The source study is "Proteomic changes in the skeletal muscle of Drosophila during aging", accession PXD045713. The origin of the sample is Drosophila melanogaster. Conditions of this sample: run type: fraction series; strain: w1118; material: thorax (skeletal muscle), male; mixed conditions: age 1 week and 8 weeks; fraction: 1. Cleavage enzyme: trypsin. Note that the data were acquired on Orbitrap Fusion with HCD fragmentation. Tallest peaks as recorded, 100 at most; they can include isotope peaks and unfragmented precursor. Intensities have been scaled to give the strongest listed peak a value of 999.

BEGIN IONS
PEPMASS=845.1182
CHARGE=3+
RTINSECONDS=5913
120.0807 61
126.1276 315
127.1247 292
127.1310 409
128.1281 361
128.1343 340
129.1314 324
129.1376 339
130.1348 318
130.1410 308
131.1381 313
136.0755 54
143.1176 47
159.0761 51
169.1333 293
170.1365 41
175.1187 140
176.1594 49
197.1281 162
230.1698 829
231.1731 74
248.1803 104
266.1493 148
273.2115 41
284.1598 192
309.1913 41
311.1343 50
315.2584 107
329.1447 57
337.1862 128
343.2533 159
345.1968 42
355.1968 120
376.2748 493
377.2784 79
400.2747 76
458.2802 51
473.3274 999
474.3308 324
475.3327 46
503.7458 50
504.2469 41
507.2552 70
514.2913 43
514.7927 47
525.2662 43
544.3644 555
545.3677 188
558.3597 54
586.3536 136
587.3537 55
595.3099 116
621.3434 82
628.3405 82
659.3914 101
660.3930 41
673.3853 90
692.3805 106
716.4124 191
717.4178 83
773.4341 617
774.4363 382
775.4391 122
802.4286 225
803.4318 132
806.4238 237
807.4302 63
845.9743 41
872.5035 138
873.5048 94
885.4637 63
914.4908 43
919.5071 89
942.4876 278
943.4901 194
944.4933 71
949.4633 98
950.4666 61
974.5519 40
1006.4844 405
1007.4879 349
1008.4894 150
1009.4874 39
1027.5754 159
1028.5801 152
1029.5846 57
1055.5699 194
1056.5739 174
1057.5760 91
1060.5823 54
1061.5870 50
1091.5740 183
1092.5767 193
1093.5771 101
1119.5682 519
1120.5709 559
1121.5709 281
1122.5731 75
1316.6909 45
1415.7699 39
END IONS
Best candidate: (+229.16)-IGWSEM(+15.99)GIPVSASTVGGDAPK(+229.16), 99%
Theoretical neutral mass: 2532.3300 Da; Error: +1.1 ppm; Source protein: Protein Obscurin (Obsc, A8DYP0); Position in protein: 3827-3847; Protein's organism: Drosophila melanogaster
Assignments: y1 at 376.2748, y2 at 473.3274, y3 at 544.3644, y4 at 659.3914, y5 at 716.4124, y6 at 773.4341, y7 at 872.5035, y9 at 1060.5823, b1 at 343.2533, b2 at 400.2747, b3 at 586.3536, b4 at 673.3853, b5 at 802.4286, b6 at 949.4633, b7 at 1006.4844, b8 at 1119.5682, b6-CH4SO at 885.4637, b7-CH4SO at 942.4876, b8-CH4SO at 1055.5699, a1 at 315.2584, a3 at 558.3597, a5 at 774.4363, a8 at 1091.5740, internal SA at 159.0761, internal PV-CO at 169.1333, internal PV at 197.1281, internal PVS-H2O at 266.1493, internal PVS at 284.1598, internal VGGD at 329.1447, internal PVSA at 355.1968, cleaved tag at 230.1698, tag reporter at 126.1276, tag reporter at 127.1247, tag reporter at 127.1310, tag reporter at 128.1281, tag reporter at 128.1343, tag reporter at 129.1314, tag reporter at 129.1376, tag reporter at 130.1348, tag reporter at 130.1410, tag reporter at 131.1381, internal PV-CO iso1 at 170.1365, cleaved tag iso1 at 231.1731, y1 iso1 at 377.2784, y2 iso1 at 474.3308, y2 iso2 at 475.3327, y3 iso1 at 545.3677, b3 iso1 at 587.3537, y4 iso1 at 660.3930, y5 iso1 at 717.4178, a5 iso1 at 775.4391, b5 iso1 at 803.4318, y7 iso1 at 873.5048, b7-CH4SO iso1 at 943.4901, b7-CH4SO iso2 at 944.4933, b6 iso1 at 950.4666, b7 iso1 at 1007.4879, b7 iso2 at 1008.4894, b7 iso3 at 1009.4874, b8-CH4SO iso1 at 1056.5739, b8-CH4SO iso2 at 1057.5760, y9 iso1 at 1061.5870, a8 iso1 at 1092.5767, a8 iso2 at 1093.5771, b8 iso1 at 1120.5709, b8 iso2 at 1121.5709, b8 iso3 at 1122.5731